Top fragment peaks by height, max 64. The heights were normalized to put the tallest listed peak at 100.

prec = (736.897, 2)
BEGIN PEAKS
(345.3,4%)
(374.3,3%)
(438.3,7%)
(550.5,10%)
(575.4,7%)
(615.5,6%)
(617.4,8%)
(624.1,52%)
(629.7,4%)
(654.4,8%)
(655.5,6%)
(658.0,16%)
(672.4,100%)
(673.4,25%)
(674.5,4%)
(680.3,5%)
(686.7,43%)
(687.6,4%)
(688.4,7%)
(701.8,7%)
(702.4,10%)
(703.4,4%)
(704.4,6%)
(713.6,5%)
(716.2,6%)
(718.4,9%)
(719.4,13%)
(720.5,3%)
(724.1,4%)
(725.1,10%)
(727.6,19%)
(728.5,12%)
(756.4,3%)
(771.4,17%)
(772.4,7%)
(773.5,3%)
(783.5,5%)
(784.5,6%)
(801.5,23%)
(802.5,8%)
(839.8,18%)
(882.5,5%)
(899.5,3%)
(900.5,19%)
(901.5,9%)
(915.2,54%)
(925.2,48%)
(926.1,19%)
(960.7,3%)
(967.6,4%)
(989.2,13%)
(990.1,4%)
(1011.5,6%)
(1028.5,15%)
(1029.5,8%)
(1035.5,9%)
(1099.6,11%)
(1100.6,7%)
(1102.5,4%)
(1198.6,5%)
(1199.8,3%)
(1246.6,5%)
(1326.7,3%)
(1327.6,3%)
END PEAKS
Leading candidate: LLFAQEVPHYQK (99%)
Modifications: none
Elemental formula: C70H105N17O18
Explained intensity: 51%
Backbone bonds with an ion: 10 of 11
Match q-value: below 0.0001
Measured neutral mass: 1471.779 Da
What each peak is:
BEGIN PEAKS
(345.3,4%) = unassigned
(374.3,3%) = b3
(438.3,7%) = y3
(550.5,10%) = y9 2+
(575.4,7%) = y4
(615.5,6%) = unassigned
(617.4,8%) = unassigned
(624.1,52%) = y10 2+
(629.7,4%) = unassigned
(654.4,8%) = y5-H2O
(655.5,6%) = unassigned
(658.0,16%) = unassigned
(672.4,100%) = y5
(673.4,25%) = y5 isotope
(674.5,4%) = unassigned
(680.3,5%) = unassigned
(686.7,43%) = unassigned
(687.6,4%) = unassigned
(688.4,7%) = unassigned
(701.8,7%) = unassigned
(702.4,10%) = b6
(703.4,4%) = b6 isotope
(704.4,6%) = unassigned
(713.6,5%) = unassigned
(716.2,6%) = unassigned
(718.4,9%) = unassigned
(719.4,13%) = unassigned
(720.5,3%) = unassigned
(724.1,4%) = unassigned
(725.1,10%) = unassigned
(727.6,19%) = unassigned
(728.5,12%) = unassigned
(756.4,3%) = unassigned
(771.4,17%) = y6
(772.4,7%) = y6 isotope
(773.5,3%) = unassigned
(783.5,5%) = b7-H2O
(784.5,6%) = b7-NH3
(801.5,23%) = b7
(802.5,8%) = b7 isotope
(839.8,18%) = unassigned
(882.5,5%) = y7-H2O
(899.5,3%) = unassigned
(900.5,19%) = y7
(901.5,9%) = y7 isotope
(915.2,54%) = unassigned
(925.2,48%) = unassigned
(926.1,19%) = unassigned
(960.7,3%) = unassigned
(967.6,4%) = unassigned
(989.2,13%) = unassigned
(990.1,4%) = unassigned
(1011.5,6%) = y8-NH3
(1028.5,15%) = y8
(1029.5,8%) = y8 isotope
(1035.5,9%) = b9
(1099.6,11%) = y9
(1100.6,7%) = y9 isotope
(1102.5,4%) = unassigned
(1198.6,5%) = b10
(1199.8,3%) = b10 isotope
(1246.6,5%) = y10
(1326.7,3%) = b11
(1327.6,3%) = b11 isotope
END PEAKS

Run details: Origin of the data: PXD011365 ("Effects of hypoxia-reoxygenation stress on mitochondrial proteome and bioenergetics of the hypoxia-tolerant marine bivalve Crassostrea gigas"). In terms of species, the sample is from Magallana gigas. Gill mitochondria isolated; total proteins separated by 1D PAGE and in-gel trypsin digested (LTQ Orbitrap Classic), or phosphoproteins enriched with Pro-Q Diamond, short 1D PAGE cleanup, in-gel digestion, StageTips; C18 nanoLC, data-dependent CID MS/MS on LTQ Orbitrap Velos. Experimental condition: material: gill mitochondria; extract: phosphoprotein-enriched mitochondrial proteins. Enzymatic digestion was performed using trypsin. Peptides were fragmented with CID. Fragment masses are of low resolution, good to about 0.5 m/z.